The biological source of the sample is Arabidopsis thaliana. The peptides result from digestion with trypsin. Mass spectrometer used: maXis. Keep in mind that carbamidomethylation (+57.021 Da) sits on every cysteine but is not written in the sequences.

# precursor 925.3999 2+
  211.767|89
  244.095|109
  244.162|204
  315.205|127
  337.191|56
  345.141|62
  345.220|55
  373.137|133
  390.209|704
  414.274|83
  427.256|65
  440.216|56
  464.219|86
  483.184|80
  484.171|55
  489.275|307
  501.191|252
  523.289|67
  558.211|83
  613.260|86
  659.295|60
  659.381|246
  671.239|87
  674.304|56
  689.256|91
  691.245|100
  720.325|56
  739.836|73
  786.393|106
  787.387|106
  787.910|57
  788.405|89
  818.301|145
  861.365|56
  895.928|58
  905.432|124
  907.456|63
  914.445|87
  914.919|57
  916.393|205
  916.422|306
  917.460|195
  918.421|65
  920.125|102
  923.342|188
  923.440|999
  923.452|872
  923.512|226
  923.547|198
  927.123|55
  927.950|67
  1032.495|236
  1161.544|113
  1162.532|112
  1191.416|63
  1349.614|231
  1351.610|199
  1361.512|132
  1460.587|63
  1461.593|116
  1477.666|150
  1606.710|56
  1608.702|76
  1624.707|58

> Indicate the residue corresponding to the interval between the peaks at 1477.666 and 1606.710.
The spacing comes out at 129.044. That corresponds to glutamate (E), residue mass 129.043.

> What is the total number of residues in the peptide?
Its length is 17 residues.

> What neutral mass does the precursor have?
1848.785 Da, the result of (m/z minus 1.00728) times 2.

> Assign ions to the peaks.
b3 244.095; a4 345.141; b4 373.137; y3 390.209; b5-H2O 483.184; b5-NH3 484.171; y4 489.275; b5 501.191; b6 558.211; y6 659.381; b7-H2O 671.239; b7 689.256; b8 818.301; y15++ 861.365; parent-H2O++ 916.393; y8 917.460; y9 1032.495; y10 1161.544; b11 1191.416; y12 1349.614; b13 1361.512; b14 1460.587; y13 1477.666; y14 1606.710

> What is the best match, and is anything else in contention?
1. GADEQGMEDEEGLVSQR | 99%
Further peaks fit a co-eluting peptide: KPESEDVFMEEDVAPK, charge 2, m/z 925.43; its peaks: y3 315.205; y4 414.274; y7 787.387; y8 918.421; y14 1624.707